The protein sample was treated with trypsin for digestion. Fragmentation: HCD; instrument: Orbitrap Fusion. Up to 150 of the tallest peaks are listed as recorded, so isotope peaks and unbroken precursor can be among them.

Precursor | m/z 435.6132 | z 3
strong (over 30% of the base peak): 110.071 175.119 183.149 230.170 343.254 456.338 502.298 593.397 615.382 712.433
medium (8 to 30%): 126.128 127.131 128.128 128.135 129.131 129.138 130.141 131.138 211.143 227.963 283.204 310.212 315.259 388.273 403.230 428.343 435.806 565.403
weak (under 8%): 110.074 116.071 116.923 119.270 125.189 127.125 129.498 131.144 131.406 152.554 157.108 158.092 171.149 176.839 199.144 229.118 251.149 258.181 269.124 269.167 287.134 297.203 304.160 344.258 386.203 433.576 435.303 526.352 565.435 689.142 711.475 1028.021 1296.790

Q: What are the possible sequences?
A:
1. [TMT6plex]-LLHPIVVER, probability 0.99

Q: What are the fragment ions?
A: y1 at 175.119 | y2 at 304.160 | y3 at 403.230 | y4 at 502.298 | y5 at 615.382 | y6 at 712.433 | b1 at 343.254 | b2 at 456.338 | b3 at 593.397 | b3^2 at 297.203 | y1-18 at 157.108 | y1-17 at 158.092 | y2-17 at 287.134 | y3-17 at 386.203 | a1 at 315.259 | a2 at 428.343 | a3 at 565.403 | int VV-28 at 171.149 | int PI-28 at 183.149 | int VV at 199.144 | int PI at 211.143 | int VE at 229.118 | int LH at 251.149 | int PIV at 310.212 | Imm-H at 110.071 | tag ion at 230.170 | reporter ion at 126.128 | reporter ion at 127.125 | reporter ion at 127.131 | reporter ion at 128.128 | reporter ion at 128.135 | reporter ion at 129.131 | reporter ion at 129.138 | reporter ion at 130.141 | reporter ion at 131.138 | reporter ion at 131.144 | b1 M+1 at 344.258

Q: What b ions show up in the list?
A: b1, b2 and b3.